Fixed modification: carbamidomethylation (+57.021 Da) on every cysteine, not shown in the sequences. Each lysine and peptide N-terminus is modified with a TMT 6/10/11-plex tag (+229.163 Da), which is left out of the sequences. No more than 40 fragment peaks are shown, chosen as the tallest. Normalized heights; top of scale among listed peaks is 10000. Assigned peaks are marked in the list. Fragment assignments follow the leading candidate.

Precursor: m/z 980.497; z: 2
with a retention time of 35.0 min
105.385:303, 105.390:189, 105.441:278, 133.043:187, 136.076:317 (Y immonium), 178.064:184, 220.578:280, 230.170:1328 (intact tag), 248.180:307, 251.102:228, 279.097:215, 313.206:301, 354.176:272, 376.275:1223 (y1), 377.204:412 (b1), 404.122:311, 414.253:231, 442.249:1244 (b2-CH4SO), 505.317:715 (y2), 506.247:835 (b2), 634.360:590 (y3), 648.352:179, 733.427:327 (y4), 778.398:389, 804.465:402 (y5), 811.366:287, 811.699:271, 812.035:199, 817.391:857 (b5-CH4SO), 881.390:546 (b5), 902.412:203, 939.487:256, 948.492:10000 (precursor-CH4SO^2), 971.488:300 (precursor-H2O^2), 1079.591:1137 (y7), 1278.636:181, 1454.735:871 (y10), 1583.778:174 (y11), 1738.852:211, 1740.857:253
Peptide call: M[+15.9949]EPYDFQAVEEK - almost certain
Theoretical neutral mass: 1958.9701 Da | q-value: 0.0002 | Species: Oceanidesulfovibrio marinus | Order taken from the database: P3-D5, F6-Q7

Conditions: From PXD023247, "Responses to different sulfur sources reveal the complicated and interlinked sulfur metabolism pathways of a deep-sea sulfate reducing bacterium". Derived from Oceanidesulfovibrio marinus. Sample conditions: run type: fraction series; strain: CS1; material: cells. Protease: trypsin. Run on Q Exactive Plus, fragmented with HCD.